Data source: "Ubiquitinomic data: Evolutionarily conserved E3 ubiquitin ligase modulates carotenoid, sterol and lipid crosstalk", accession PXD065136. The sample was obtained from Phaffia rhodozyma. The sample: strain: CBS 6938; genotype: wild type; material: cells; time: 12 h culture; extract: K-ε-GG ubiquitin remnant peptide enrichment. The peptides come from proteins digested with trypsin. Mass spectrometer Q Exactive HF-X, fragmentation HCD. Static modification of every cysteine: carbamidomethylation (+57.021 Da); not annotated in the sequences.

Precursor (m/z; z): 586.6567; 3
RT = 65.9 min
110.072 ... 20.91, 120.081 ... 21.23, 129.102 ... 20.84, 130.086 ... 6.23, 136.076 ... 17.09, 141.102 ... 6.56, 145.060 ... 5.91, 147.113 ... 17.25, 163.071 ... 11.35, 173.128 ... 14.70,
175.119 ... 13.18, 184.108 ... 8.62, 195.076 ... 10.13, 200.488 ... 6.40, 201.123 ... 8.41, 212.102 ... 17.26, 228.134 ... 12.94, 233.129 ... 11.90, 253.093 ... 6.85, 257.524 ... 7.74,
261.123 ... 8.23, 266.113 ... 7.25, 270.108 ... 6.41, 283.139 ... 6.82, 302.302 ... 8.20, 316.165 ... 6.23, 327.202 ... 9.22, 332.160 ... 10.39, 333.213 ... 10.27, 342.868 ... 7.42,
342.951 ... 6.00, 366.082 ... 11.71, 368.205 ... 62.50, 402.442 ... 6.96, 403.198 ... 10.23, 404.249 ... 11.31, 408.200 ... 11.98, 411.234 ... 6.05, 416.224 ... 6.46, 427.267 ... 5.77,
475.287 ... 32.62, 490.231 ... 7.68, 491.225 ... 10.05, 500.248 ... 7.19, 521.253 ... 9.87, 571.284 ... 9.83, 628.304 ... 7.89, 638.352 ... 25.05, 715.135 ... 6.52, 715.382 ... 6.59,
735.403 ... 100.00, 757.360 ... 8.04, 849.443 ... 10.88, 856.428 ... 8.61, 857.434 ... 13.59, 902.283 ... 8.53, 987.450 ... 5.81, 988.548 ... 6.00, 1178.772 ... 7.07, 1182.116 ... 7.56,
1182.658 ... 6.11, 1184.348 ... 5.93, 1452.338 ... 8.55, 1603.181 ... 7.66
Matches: {"NPAK(+114.04)LASLNPYAASVK": "near certain"}
Calculated mass: 1756.9472 Da
Protein's organism: Phaffia rhodozyma
Neutral mass: 1756.948 Da
Order taken from the database: N1-P2, K4-L8, P10-Y11, S14-V15
Fragment ions:
735.403,y(7)
368.205,y(7)(2+)
475.287,y(5)
129.102,y(1)-H2O
212.102,b(2)
147.113,y(1)
136.076,imm(Y)
173.128,internal SL-CO
228.134,internal LN
233.129,internal PY-CO
404.249,y(4)
849.443,y(8)
332.160,internal PYA
333.213,y(3)
403.198,internal PYAA
195.076,b(2)-NH3
184.108,a(2)
201.123,internal SL
261.123,internal PY
490.231,internal PYAAS
266.113,b(3)-NH3
283.139,b(3)
416.224,y(8)-H2O(2+)
130.086,y(1)-NH3
411.234,internal PAK(+114.04)
427.267,internal AK(+114.04)L